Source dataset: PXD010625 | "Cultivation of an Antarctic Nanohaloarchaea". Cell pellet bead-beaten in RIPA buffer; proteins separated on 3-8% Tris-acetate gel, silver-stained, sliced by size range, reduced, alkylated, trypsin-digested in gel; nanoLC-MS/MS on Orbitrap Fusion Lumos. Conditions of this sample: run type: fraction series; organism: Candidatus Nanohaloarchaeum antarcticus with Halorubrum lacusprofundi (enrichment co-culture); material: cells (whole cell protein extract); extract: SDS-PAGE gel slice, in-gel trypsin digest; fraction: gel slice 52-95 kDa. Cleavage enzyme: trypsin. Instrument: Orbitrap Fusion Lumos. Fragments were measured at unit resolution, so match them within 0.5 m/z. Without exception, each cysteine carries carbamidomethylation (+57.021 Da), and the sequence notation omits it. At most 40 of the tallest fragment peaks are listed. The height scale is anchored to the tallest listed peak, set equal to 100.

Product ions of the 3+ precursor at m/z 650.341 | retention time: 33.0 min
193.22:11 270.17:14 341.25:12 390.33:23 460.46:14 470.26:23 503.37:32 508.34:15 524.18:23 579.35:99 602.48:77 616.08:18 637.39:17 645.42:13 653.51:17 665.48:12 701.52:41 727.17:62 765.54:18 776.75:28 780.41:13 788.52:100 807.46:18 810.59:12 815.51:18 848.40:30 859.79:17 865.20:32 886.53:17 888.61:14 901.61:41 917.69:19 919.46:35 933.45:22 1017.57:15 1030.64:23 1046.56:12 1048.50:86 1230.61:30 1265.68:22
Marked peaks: y3+ +TNR at 390.33, y4+ +L at 503.37, y5+ +V at 602.48, y6+ +V at 701.52, y7+ +S at 788.52, y8+ +L at 901.61, y9+ +E at 1030.64, y12++ +GDA at 637.39, b5+ at 508.34, b6+ +A at 579.35, b9+ +PGD at 848.40, b10+ +A at 919.46, b10++ at 460.46, b11+ +E at 1048.50, b16++ at 780.41, b13-H2O+ at 1230.61, b13-H2O++ at 616.08, b14-H2O++ at 665.48
Peptide: HIADAAPGDAELSVVLTNR - near certain
Modified residues: none
Molecular formula: C83H137N25O29
Calculated mass: 1948.0014 Da
Bond coverage: 11 of 18
Precursor neutral mass: 1948.001 Da
Order not fixed by the main ion series: H1-A5, G8-D9, T17-R19